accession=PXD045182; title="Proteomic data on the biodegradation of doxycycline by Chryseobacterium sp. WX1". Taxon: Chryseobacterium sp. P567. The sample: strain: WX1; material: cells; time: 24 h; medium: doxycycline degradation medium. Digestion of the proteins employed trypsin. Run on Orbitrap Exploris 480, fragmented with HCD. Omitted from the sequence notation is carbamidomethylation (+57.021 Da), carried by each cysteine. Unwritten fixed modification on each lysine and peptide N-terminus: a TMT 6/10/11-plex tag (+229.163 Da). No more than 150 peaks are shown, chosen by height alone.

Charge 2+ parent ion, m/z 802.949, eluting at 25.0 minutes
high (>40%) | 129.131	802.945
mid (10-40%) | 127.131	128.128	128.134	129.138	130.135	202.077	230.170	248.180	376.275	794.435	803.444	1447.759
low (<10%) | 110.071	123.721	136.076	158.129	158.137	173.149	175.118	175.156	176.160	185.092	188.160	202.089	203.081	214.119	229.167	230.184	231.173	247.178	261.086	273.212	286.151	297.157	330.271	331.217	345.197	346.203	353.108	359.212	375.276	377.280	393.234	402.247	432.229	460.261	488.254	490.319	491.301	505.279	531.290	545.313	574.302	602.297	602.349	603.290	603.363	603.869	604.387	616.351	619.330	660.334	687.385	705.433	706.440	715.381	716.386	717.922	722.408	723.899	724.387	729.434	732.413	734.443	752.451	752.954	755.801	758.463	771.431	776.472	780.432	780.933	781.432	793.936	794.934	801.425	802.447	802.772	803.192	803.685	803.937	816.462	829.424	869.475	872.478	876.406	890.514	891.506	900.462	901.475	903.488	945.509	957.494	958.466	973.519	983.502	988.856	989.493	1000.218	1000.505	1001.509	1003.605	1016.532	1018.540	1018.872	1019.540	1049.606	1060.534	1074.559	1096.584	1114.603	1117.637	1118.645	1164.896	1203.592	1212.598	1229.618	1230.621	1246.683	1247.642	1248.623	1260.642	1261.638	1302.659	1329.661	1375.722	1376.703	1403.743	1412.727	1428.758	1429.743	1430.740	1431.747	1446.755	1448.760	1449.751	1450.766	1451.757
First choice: EENLNATIDK
Match confidence: 99%
Also possible: none found
PTMs: only the fixed ones | Elemental formula: C63[13C]8H119N15[15N]2O24 | Calculated monoisotopic mass: 1603.8823 Da | Bonds covered: 9 of 9 | Observed mass: 1603.883 Da | Residues whose order the peaks leave open: none
Interpreted peaks: 127.131 (reporter ion), 128.128 (reporter ion), 128.134 (reporter ion), 129.131 (reporter ion), 129.138 (reporter ion), 130.135 (reporter ion), 230.170 (whole tag), 231.173 (whole tag isotope), 331.217 (a1), 359.212 (b1), 376.275 (y1), 377.280 (y1 isotope), 460.261 (a2), 488.254 (b2), 491.301 (y2), 574.302 (a3), 602.297 (b3), 604.387 (y3), 687.385 (a4), 705.433 (y4), 706.440 (y4 isotope), 715.381 (b4), 716.386 (b4 isotope), 758.463 (y5-H2O), 776.472 (y5), 793.936 (prec-H2O 2+), 794.435 (prec-NH3 2+), 794.934 (prec-NH3 2+ isotope), 801.425 (a5), 802.945 (prec 2+), 803.444 (prec 2+ isotope), 829.424 (b5), 890.514 (y6), 900.462 (b6), 973.519 (a7), 983.502 (b7-H2O), 1001.509 (b7), 1003.605 (y7), 1096.584 (b8-H2O), 1114.603 (b8), 1117.637 (y8), 1118.645 (y8 isotope), 1212.598 (b9-NH3), 1229.618 (b9), 1230.621 (b9 isotope), 1246.683 (y9)